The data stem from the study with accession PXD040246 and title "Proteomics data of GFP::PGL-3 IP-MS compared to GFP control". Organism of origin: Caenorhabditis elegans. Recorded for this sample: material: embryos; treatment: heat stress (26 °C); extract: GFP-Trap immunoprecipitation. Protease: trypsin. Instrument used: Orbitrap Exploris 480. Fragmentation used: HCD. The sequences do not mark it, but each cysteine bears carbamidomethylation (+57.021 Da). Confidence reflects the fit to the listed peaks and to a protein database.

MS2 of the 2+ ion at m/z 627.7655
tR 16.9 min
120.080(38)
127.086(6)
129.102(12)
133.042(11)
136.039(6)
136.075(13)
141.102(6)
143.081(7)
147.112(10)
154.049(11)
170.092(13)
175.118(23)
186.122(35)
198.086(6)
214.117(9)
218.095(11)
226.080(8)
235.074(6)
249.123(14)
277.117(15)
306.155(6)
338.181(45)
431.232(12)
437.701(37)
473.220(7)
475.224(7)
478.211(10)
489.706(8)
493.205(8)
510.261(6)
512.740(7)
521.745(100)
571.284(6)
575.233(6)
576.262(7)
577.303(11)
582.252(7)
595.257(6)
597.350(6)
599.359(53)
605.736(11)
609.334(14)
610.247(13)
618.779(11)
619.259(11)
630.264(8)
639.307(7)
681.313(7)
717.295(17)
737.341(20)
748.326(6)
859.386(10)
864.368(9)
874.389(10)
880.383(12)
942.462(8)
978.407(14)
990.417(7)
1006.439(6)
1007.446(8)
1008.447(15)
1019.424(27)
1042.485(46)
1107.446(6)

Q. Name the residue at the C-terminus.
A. K, that is, lysine.

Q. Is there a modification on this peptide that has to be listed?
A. No, there is none to report.

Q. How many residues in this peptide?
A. Number of residues: 10.

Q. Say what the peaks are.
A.
- 147.112: y1+ +K
- 493.205: y4+ +DAC
- 630.264: y5+ +H
- 717.295: y6+ +S
- 864.368: y7+ +F
- 978.407: y8+ +N
- 489.706: y8++
- 1107.446: y9+ +E
- 277.117: b2+ +FE
- 129.102: y1-H2O+
- 249.123: a2+
- 120.080: imm(F)
- 133.042: imm(C(cam))

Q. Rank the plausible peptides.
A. FENFSHDACK
Certainty: near certain, 99%

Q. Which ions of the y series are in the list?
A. y1, y4, y5, y6, y7, y8 and y9.

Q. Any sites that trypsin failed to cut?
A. It has none.